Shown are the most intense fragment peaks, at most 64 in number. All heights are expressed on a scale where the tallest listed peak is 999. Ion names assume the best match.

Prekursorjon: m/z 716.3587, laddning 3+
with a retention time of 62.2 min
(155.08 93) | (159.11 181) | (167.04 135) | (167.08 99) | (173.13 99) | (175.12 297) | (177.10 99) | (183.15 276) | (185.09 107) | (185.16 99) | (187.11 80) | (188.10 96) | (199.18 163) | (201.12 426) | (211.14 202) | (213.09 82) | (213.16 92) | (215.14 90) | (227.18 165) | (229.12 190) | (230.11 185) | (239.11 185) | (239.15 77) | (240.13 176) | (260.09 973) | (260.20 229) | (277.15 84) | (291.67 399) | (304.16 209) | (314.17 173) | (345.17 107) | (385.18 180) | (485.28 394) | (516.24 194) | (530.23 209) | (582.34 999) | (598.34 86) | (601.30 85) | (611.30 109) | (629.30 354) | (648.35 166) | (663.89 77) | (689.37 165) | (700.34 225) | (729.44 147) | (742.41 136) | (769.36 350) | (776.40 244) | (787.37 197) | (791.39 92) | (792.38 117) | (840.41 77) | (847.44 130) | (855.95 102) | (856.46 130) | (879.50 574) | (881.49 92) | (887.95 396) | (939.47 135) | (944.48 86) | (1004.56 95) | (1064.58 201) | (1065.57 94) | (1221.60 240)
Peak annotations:
260.09 b3
887.95 y16^2+
260.20 y2
856.46 y16-CH4SO^2+ 13C
855.95 y16-CH4SO^2+
663.89 y12^2+
Best candidate: SGDLGDM(ox)EPLKGTTPLMQKI
Probability correct: 90%
Formula: C91H155N23O32S2 | Matched intensity: 15% | Backbone bonds with an ion: 4 of 19 | Neutral mass: 2146.054 Da | Order not shown by the fragments: S1-D3, G5-E8, P9-Q18, K19-I20
Another precursor seems to contribute: HTFSGVASVESSSGEAFHVGKTPIVGQPSIPGGPVR/5 at m/z 715.97, with y1 175.12, b2 239.11, y5 485.28, b5 530.23, y6 582.34, b6 629.30, b7 700.34, b8 787.37, y9 879.50, y11 1064.58

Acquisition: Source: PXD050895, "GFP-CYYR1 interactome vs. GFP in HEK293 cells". The sample derives from Homo sapiens. Recorded for this sample: strain: HEK293; material: cell lysate; extract: GFP-Trap affinity pull-down. Digestion was done with trypsin. Instrument and fragmentation method: Q Exactive HF-X, HCD.